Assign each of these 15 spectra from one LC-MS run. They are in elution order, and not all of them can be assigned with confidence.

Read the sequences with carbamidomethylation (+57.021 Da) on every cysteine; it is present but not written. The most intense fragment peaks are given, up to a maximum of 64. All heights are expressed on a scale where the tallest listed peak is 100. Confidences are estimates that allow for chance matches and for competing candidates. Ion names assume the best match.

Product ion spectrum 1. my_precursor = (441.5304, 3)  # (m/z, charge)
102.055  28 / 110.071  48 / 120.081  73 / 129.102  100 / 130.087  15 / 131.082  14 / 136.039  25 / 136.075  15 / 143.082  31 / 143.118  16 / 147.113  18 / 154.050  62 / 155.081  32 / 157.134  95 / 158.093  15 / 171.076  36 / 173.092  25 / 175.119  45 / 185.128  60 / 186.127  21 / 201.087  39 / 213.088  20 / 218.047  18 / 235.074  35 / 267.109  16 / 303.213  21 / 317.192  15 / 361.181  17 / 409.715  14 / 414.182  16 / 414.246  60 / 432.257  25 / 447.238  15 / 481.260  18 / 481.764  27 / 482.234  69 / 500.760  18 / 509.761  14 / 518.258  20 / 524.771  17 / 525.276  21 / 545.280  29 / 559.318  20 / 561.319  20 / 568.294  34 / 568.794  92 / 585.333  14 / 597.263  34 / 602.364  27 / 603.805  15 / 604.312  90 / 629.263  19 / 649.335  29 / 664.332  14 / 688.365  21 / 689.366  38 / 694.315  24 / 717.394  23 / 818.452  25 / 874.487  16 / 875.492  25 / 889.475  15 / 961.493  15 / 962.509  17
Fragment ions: 175.119 (y1), 482.234 (y4), 597.263 (y5), 694.315 (y6), 414.182 (b3), 629.263 (b5), 158.093 (y1-NH3), 102.055 (imm E), 110.071 (imm H), 120.081 (imm F), 136.075 (imm Y)
Matches:
* FEHSQPDGSYR (prob. 90%)
Chemical formula: C57H79N17O20 | Mass error: +0.5 ppm

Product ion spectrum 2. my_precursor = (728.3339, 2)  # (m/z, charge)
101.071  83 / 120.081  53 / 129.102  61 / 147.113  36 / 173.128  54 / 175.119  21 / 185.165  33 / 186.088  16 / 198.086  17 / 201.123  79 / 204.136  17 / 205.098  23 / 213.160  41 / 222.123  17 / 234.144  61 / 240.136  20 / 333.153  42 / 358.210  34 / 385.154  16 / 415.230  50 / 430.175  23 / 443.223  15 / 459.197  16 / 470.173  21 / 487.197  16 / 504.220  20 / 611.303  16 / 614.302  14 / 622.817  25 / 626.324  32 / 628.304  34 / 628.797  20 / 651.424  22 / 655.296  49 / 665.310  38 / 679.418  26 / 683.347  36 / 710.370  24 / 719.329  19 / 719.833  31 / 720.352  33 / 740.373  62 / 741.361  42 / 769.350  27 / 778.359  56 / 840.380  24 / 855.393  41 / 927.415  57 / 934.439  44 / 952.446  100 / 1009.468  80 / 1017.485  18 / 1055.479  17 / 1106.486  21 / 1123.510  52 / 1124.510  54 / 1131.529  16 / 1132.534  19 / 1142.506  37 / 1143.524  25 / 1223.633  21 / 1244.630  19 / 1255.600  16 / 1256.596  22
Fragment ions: no ion series assigned
Matches: none found

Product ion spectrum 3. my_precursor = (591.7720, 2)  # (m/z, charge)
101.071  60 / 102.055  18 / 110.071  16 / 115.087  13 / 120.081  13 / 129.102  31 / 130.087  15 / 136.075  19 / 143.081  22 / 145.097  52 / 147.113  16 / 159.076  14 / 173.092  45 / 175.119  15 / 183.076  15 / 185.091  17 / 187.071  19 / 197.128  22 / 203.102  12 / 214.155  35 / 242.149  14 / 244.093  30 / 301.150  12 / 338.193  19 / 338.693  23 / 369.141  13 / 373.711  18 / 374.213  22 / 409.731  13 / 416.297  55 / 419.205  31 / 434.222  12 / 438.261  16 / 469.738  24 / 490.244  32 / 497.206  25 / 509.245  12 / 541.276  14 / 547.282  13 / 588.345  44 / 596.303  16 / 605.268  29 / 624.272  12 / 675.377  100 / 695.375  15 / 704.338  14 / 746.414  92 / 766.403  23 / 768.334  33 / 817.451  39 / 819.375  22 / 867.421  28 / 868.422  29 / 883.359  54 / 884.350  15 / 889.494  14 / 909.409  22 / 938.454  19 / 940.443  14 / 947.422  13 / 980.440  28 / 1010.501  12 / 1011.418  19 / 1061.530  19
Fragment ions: 175.119 (y1), 509.245 (y4), 624.272 (y5), 909.409 (y8), 980.440 (y9), 203.102 (b2), 185.091 (b2-H2O), 136.075 (imm Y)
Matches:
* TTAGDIDGNYR (prob. 85%)
Chemical formula: C48H75N15O20 | Mass error: -1.5 ppm
Probably mixed in: TAQDYDAPM(+15.99)R [z=2] - 173.092 (b2), 301.150 (b3), 419.205 (y3), 490.244 (y4), 605.268 (y5), 768.334 (y6), 883.359 (y7), 1011.418 (y8)

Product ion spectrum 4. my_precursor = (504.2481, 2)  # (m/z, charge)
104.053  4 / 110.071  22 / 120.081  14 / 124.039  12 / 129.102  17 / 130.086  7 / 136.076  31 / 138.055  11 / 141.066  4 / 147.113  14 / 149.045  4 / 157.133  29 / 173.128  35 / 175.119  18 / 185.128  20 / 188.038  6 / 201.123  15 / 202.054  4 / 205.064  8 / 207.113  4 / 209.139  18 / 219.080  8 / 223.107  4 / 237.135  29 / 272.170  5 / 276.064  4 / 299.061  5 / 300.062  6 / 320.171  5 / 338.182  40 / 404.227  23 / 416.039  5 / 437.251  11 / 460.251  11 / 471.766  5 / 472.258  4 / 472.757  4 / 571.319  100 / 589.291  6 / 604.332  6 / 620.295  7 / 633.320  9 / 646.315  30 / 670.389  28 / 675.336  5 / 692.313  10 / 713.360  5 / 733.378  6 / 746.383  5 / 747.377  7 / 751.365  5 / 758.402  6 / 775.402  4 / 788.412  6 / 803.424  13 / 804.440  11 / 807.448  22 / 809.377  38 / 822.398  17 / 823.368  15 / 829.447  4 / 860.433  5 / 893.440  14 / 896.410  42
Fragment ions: 175.119 (y1), 633.320 (y5), 803.424 (y7), 205.064 (b2), 141.066 (b2-CH4SO), 104.053 (imm M)
Matches:
* GM(+15.99)GITEVER (prob. 30%)
Probably mixed in: TVHVPLGER [z=2] - 201.123 (b2), 338.182 (b3), 437.251 (b4), 571.319 (y5), 670.389 (y6), 807.448 (y7)

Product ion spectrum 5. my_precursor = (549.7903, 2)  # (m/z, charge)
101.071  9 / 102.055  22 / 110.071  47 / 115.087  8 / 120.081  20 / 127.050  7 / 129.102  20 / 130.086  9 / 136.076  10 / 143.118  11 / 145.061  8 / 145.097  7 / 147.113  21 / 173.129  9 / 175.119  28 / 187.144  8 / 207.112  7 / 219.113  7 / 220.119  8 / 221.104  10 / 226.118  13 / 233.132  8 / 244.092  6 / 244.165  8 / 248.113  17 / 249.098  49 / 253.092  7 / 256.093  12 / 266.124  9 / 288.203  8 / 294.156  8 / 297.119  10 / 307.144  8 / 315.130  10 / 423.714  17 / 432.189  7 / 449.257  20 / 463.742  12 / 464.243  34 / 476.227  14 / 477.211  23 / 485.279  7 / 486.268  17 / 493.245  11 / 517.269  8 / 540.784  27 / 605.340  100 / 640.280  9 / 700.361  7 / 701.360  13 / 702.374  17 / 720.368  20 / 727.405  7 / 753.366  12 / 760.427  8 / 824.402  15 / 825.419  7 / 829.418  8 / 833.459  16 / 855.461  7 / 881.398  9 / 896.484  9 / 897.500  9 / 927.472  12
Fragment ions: 175.119 (y1), 605.340 (y5), 720.368 (y6), 833.459 (y7), 266.124 (b2), 248.113 (b2-H2O), 249.098 (b2-NH3), 476.227 (b4-H2O), 477.211 (b4-NH3), 101.071 (a1), 540.784 (prec-H2O++), 110.071 (imm H), 136.076 (imm Y)
Matches:
* QHIDPGLYR (prob. 75%)
Probably mixed in: GSEALM(+15.99)SVCK [z=2] - 145.061 (b2), 147.113 (y1), 307.144 (y2), 493.245 (y4), 640.280 (y5), 753.366 (y6), 824.402 (y7)

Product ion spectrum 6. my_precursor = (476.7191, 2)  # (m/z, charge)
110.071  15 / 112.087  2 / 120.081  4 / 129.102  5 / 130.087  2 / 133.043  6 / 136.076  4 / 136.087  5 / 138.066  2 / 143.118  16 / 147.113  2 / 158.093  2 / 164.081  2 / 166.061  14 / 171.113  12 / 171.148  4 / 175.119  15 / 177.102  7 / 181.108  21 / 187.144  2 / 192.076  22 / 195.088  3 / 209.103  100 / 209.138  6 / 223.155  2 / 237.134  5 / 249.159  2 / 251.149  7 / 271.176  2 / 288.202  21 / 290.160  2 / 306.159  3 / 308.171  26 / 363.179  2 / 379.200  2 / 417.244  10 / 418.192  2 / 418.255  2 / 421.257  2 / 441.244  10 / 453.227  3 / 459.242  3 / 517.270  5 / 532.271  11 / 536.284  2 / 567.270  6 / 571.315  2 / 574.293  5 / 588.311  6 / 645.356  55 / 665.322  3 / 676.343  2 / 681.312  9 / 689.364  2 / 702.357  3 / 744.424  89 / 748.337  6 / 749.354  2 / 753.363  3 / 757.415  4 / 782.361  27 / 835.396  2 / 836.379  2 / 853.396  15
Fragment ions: 175.119 (y1), 288.202 (y2), 517.270 (y5), 588.311 (y6), 748.337 (y7), 158.093 (y1-NH3), 271.176 (y2-NH3), 177.102 (a2), 112.087 (imm R-NH3), 120.081 (imm F), 133.043 (imm C(cam))
Matches:
* GFCAGGDIR (prob. 85%)
Chemical formula: C39H61N13O13S | Mass error: +0.4 ppm
Probably mixed in: AHVLDELR [z=2] - 209.103 (b2), 308.171 (b3), 417.244 (y3), 421.257 (b4), 532.271 (y4), 536.284 (b5), 645.356 (y5), 665.322 (b6), 744.424 (y6)

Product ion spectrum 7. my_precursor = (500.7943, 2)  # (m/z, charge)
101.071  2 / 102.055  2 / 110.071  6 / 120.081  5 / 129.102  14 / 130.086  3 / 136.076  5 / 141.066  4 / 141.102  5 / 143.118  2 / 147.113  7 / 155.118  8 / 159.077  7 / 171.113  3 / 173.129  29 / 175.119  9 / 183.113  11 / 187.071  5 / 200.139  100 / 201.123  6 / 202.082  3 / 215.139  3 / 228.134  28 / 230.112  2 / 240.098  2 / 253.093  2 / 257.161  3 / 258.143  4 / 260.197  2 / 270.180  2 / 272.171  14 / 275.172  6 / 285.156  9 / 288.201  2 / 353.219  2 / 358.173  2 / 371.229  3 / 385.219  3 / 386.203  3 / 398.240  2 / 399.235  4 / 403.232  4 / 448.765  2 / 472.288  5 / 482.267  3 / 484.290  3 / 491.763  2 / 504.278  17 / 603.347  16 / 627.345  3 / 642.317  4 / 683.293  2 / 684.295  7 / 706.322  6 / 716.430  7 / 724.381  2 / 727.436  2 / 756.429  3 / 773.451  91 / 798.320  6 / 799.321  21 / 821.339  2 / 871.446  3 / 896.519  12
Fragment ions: 147.113 (y1), 275.172 (y2), 403.232 (y3), 504.278 (y4), 603.347 (y5), 716.430 (y6), 773.451 (y7), 228.134 (b2), 285.156 (b3), 398.240 (b4), 129.102 (y1-H2O), 130.086 (y1-NH3), 258.143 (y2-NH3), 385.219 (y3-H2O), 386.203 (y3-NH3), 756.429 (y7-NH3), 200.139 (a2), 257.161 (a3), 143.118 (int(IG-CO)), 171.113 (int(IG)), 173.129 (int(VT-CO)), 183.113 (int(VT-H2O)), 201.123 (int(VT)), 230.112 (int(TQ)), 270.180 (int(GLV)), 358.173 (int(TQQ)), 371.229 (int(GLVT)), 101.071 (imm Q)
Matches:
* NIGLVTQQK (prob. 99%)
Chemical formula: C43H77N13O14 | Mass error: +2.7 ppm

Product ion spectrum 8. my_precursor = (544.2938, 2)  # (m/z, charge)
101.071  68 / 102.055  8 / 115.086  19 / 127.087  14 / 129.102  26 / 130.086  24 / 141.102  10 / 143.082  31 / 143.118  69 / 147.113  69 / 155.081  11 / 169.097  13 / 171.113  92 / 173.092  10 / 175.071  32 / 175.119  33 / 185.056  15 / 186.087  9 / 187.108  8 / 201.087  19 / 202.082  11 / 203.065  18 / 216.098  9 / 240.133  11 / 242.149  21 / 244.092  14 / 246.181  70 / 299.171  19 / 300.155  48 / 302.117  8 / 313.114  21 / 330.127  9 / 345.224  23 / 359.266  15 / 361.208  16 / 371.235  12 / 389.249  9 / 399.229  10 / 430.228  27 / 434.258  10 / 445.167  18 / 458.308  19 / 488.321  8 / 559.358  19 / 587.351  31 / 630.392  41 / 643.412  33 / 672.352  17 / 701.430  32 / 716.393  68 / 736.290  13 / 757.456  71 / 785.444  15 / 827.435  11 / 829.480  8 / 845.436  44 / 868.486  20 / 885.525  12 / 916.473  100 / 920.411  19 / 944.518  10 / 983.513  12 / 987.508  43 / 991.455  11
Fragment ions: 147.113 (y1), 246.181 (y2), 359.266 (y3), 643.412 (y6), 757.456 (y7), 203.065 (b2), 445.167 (b4), 129.102 (y1-H2O), 130.086 (y1-NH3), 868.486 (y8-NH3), 185.056 (b2-H2O), 313.114 (b3-H2O), 175.071 (a2), 299.171 (int(GQL)), 101.071 (imm Q)
Matches:
* DSQNVGQLVK (prob. 95%)
Chemical formula: C45H78N14O17 | Mass error: +5.6 ppm
Probably mixed in: VAAEEEIAVR [z=2] - 171.113 (b2), 175.119 (y1), 242.149 (b3), 345.224 (y3), 458.308 (y4), 587.351 (y5), 716.393 (y6), 845.436 (y7), 916.473 (y8), 987.508 (y9)

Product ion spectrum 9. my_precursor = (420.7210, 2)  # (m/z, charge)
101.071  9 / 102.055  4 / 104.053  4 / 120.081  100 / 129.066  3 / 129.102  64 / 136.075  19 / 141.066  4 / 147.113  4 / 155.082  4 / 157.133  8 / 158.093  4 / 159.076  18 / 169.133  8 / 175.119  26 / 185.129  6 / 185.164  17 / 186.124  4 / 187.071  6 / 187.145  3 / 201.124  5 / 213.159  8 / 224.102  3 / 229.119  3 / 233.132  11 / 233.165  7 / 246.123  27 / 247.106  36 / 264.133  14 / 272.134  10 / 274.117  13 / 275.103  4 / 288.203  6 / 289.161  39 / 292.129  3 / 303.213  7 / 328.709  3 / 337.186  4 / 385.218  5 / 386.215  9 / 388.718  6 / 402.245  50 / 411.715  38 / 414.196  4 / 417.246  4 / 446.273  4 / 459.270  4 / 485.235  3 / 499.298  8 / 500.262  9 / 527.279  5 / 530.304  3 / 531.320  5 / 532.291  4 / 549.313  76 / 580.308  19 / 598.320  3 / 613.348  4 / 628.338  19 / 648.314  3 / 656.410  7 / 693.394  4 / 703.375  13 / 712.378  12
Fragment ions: 175.119 (y1), 289.161 (y2), 386.215 (y3), 500.262 (y4), 158.093 (y1-NH3), 272.134 (y2-NH3), 648.314 (b6-H2O), 411.715 (prec-H2O++)
Matches:
* KPDNPNR (prob. 60%)
* SFGFNLR (prob. 10%)
Different peptides fit this precursor.

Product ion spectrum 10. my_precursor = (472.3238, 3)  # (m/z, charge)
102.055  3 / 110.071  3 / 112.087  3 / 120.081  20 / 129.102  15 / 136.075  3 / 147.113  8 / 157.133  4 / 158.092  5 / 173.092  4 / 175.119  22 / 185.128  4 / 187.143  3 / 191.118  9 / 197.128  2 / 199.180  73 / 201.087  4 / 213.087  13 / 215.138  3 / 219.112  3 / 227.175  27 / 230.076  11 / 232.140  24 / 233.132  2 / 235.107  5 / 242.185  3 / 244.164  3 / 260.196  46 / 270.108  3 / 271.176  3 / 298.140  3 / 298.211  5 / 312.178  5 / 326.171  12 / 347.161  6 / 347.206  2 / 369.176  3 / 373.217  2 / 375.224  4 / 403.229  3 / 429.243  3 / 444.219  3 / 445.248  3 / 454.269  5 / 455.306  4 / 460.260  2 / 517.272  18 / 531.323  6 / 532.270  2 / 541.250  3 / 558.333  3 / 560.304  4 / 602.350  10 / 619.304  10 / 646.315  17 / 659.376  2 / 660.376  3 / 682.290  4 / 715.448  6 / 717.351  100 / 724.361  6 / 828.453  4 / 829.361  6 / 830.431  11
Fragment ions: no ion series assigned
Matches: no reliable match

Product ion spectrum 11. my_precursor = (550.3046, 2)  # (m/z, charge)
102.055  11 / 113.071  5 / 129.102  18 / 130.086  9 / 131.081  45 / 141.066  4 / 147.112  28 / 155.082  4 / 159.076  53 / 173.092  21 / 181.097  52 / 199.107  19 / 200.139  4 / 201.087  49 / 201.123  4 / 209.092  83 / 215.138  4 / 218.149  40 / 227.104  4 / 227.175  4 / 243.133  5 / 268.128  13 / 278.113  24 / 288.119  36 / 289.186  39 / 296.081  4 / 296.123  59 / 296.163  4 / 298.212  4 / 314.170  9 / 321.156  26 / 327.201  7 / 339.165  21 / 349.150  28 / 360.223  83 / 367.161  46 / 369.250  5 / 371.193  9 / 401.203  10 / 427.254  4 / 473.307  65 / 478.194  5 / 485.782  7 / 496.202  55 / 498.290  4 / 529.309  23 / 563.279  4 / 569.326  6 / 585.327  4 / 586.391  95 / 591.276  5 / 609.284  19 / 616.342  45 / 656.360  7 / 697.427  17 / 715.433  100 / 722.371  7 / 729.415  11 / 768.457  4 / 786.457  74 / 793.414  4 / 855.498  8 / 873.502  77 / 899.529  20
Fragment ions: 529.309 (y5), 616.342 (y6), 729.415 (y7), 899.529 (y9), 201.087 (b2), 314.170 (b3), 371.193 (b4), 296.163 (b3-H2O), 173.092 (a2), 102.055 (imm E)
Matches:
* AELGISPGTVR (prob. 65%)

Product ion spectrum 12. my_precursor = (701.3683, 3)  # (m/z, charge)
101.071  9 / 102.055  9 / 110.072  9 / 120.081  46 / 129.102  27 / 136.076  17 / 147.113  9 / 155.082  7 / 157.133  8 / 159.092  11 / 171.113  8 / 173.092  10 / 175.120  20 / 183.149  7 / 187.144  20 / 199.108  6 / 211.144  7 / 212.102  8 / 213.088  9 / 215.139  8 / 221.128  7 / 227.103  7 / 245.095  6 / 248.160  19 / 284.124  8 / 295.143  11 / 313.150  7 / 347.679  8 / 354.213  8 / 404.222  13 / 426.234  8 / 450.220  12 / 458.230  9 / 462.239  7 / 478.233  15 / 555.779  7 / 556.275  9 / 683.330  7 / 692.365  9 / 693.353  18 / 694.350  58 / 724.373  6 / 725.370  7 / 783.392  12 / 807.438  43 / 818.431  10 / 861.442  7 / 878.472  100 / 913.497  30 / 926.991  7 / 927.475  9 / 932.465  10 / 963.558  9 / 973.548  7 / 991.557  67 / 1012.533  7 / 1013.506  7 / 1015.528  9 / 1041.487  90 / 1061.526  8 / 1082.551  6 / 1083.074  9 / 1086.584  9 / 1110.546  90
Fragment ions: no ion series assigned
Matches: unassigned

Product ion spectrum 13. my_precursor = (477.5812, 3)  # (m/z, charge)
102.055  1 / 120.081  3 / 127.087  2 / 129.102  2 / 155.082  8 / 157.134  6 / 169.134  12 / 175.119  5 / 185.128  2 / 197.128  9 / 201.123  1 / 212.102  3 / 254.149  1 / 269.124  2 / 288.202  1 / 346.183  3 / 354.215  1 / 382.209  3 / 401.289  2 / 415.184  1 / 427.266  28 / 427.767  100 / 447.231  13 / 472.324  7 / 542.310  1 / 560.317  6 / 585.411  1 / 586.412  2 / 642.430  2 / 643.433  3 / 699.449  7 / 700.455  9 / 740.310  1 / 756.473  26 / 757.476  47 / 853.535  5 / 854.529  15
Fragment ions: no ion series assigned
Matches: no confident match

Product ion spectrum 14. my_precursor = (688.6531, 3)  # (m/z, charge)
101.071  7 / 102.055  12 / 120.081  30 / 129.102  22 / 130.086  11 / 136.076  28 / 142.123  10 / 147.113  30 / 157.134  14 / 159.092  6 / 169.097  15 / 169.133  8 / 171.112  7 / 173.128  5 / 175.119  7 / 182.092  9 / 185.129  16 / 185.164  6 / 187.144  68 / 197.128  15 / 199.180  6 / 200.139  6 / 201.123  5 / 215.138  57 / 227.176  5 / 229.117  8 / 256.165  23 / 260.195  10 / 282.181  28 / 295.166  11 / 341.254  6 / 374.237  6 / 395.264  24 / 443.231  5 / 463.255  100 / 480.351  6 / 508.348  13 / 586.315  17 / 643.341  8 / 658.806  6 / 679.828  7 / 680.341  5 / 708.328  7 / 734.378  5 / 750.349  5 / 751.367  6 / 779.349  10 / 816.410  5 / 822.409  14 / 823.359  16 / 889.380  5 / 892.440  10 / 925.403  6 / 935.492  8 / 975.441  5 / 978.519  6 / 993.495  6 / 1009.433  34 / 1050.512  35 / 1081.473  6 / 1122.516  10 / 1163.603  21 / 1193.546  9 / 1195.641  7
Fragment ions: no ion series assigned
Matches: none found

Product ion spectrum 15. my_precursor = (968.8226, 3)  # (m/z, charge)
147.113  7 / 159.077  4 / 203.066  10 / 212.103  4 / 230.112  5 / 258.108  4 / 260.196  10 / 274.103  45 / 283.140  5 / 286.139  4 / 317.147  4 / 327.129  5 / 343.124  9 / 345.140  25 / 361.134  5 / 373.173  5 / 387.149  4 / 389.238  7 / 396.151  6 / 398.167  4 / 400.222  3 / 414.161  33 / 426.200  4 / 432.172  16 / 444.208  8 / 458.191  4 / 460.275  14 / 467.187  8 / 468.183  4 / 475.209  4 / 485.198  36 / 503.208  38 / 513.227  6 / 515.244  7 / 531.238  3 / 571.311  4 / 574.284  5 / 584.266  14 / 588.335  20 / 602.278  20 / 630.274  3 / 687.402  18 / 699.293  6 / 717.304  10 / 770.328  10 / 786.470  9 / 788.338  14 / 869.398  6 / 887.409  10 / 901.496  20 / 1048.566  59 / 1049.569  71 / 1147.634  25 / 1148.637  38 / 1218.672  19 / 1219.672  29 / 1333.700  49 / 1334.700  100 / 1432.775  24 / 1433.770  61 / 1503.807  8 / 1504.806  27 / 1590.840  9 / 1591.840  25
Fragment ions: no ion series assigned
Matches: unknown
Part of the spectrum fits: SDAASAVDAVFDVVQAELK [z=2] - 147.113 (y1), 203.066 (b2), 260.196 (y2), 274.103 (b3), 345.140 (b4), 389.238 (y3), 432.172 (b5), 460.275 (y4), 503.208 (b6), 588.335 (y5), 602.278 (b7), 687.402 (y6), 717.304 (b8), 786.470 (y7), 788.338 (b9), 887.409 (b10), 901.496 (y8), 1048.566 (y9), 1147.634 (y10), 1218.672 (y11), 1333.700 (y12), 1432.775 (y13), 1503.807 (y14), 1590.840 (y15)

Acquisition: A ground-truth metaproteomics dataset built to benchmark statistical methods for differential protein abundance. Six microbes were grown in biological quadruplicate under one or two conditions (temperature, light, medium, or closely related strains) and their peptides were mixed at defined ratios into three background matrices (mouse feces, sterile corn root, gnotobiotic mouse feces), giving 13 mixes of different complexity in quadruplicate; pure cultures were also measured. Digestion of the proteins employed trypsin. Acquisition details: instrument Orbitrap Exploris 480, fragmentation HCD.